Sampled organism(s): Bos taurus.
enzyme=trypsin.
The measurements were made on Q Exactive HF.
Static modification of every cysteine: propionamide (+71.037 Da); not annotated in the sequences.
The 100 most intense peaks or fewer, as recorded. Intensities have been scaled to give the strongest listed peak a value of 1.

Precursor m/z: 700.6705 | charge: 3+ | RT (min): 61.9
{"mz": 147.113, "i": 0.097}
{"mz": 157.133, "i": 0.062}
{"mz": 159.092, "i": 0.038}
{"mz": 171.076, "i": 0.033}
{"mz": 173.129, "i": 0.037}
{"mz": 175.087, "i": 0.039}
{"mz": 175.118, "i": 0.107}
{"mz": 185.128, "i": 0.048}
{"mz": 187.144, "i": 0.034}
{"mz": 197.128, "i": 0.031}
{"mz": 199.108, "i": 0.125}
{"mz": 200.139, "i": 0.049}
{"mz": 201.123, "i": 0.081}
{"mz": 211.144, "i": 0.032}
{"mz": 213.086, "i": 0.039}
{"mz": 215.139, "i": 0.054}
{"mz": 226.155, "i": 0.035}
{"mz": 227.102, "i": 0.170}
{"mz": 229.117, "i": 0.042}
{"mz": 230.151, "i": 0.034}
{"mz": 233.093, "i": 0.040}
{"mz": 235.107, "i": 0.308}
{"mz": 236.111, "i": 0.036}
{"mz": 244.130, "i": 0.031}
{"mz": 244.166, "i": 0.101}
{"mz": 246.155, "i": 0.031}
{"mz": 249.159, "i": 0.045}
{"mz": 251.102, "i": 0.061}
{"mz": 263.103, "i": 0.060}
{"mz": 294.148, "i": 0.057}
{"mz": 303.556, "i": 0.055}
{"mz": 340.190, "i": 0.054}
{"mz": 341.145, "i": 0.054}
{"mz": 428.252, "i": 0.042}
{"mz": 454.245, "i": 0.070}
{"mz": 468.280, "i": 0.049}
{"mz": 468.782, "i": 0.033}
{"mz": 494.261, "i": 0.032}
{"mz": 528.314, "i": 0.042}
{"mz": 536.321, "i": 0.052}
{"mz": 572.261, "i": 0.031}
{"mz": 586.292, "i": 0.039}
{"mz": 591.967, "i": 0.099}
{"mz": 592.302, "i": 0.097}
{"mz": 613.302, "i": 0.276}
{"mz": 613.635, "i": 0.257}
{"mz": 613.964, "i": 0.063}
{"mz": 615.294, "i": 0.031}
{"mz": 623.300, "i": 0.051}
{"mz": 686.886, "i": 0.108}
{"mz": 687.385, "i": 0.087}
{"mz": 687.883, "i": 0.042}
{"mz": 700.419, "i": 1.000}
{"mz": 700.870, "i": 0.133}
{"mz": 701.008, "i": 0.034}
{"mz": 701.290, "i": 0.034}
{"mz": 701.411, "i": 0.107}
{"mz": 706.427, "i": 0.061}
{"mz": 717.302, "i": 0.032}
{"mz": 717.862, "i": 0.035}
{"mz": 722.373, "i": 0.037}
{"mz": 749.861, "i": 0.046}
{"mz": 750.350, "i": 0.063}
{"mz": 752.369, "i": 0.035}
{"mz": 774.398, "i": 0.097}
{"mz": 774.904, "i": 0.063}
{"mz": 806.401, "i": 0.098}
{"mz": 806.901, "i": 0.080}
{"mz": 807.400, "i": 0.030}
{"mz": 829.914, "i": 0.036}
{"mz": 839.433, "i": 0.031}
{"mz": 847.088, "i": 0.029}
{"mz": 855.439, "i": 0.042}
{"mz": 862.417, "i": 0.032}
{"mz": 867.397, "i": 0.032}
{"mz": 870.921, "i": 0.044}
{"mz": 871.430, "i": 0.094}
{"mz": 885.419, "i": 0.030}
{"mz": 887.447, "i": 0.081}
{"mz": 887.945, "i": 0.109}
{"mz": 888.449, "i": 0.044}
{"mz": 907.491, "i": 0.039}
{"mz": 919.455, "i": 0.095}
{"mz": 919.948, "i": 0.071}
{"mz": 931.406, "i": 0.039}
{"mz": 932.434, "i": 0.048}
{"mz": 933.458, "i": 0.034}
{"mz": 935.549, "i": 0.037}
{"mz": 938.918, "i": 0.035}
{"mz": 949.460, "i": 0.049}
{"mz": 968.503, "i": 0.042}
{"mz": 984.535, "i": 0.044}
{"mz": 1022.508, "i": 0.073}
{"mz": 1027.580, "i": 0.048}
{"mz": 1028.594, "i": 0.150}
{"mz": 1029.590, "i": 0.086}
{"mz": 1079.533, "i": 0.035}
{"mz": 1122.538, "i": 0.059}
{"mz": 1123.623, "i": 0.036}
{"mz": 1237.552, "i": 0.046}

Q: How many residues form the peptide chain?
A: The peptide has 18 residues.

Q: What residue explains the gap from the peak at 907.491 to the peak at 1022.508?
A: The residue matching the gap of 115.017 is aspartate (D), residue mass 115.027.

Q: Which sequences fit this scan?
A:
1. DFPELTM[Oxidation]EVDGKVESIM[Oxidation]K [0.99]

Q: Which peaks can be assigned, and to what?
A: 235.107 (a(2)), 613.302 (y(16)+++), 613.635 (y(16)+++ isotope), 887.945 (y(16)-CH4SO++ isotope), 806.401 (y(14)++), 774.398 (y(14)-CH4SO++), 147.113 (y(1)), 919.455 (y(16)++), 887.447 (y(16)-CH4SO++), 806.901 (y(14)++ isotope), 1022.508 (y(9)), 919.948 (y(16)++ isotope), 454.245 (y(8)++), 774.904 (y(14)-CH4SO++ isotope), 263.103 (b(2)), 294.148 (y(2)), 623.300 (y(5)), 749.861 (y(13)++), 870.921 (y(15)++), 888.449 (y(16)-CH4SO++ 2nd isotope), 907.491 (y(8)), 722.373 (y(6)), 236.111 (a(2) isotope), 717.862 (y(13)-CH4SO++), 230.151 (y(2)-CH4SO), 494.261 (y(4)), 862.417 (y(15)-NH3++), 807.400 (y(14)++ 2nd isotope)